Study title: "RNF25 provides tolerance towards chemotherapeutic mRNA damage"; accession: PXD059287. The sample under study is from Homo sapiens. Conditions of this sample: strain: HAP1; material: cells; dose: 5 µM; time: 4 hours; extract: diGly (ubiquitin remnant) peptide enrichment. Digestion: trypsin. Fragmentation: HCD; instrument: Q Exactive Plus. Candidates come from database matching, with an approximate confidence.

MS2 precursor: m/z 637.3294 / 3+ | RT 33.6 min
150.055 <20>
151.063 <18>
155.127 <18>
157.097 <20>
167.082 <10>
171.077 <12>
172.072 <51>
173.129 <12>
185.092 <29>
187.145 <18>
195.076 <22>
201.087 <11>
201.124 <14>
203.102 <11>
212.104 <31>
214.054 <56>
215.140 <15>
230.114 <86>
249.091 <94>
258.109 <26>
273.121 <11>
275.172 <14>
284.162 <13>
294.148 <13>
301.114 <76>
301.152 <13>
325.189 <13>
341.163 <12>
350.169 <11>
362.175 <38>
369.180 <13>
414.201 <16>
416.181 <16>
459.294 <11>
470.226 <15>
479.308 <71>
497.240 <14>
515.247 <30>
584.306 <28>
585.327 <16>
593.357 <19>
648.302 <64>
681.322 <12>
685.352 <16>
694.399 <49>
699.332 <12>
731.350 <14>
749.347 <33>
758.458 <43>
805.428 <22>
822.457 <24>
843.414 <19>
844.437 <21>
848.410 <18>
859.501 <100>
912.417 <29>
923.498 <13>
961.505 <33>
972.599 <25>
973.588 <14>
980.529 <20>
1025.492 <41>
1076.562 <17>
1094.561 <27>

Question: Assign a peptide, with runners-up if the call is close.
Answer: TQADVTTVNGTQTNPNIK[+8.0142] (prob. 99%)

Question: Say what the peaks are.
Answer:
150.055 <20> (?)
151.063 <18> (?)
155.127 <18> (y1)
157.097 <20> (?)
167.082 <10> (?)
171.077 <12> (?)
172.072 <51> (?)
173.129 <12> (?)
185.092 <29> (?)
187.145 <18> (?)
195.076 <22> (?)
201.087 <11> (?)
201.124 <14> (?)
203.102 <11> (?)
212.104 <31> (b2-18)
214.054 <56> (?)
215.140 <15> (?)
230.114 <86> (b2)
249.091 <94> (?)
258.109 <26> (?)
273.121 <11> (int(NGT))
275.172 <14> (?)
284.162 <13> (?)
294.148 <13> (?)
301.114 <76> (?)
301.152 <13> (b3)
325.189 <13> (int(PNI))
341.163 <12> (?)
350.169 <11> (?)
362.175 <38> (?)
369.180 <13> (?)
414.201 <16> (int(QADV))
416.181 <16> (b4)
459.294 <11> (?)
470.226 <15> (?)
479.308 <71> (y4)
497.240 <14> (b5-18)
515.247 <30> (b5)
584.306 <28> (?)
585.327 <16> (?)
593.357 <19> (y5)
648.302 <64> (?)
681.322 <12> (?)
685.352 <16> (?)
694.399 <49> (y6)
699.332 <12> (b7-18)
731.350 <14> (?)
749.347 <33> (?)
758.458 <43> (?)
805.428 <22> (y15^2)
822.457 <24> (y7)
843.414 <19> (?)
844.437 <21> (?)
848.410 <18> (?)
859.501 <100> (?)
912.417 <29> (?)
923.498 <13> (y8)
961.505 <33> (?)
972.599 <25> (?)
973.588 <14> (?)
980.529 <20> (y9)
1025.492 <41> (?)
1076.562 <17> (y10-18)
1094.561 <27> (y10)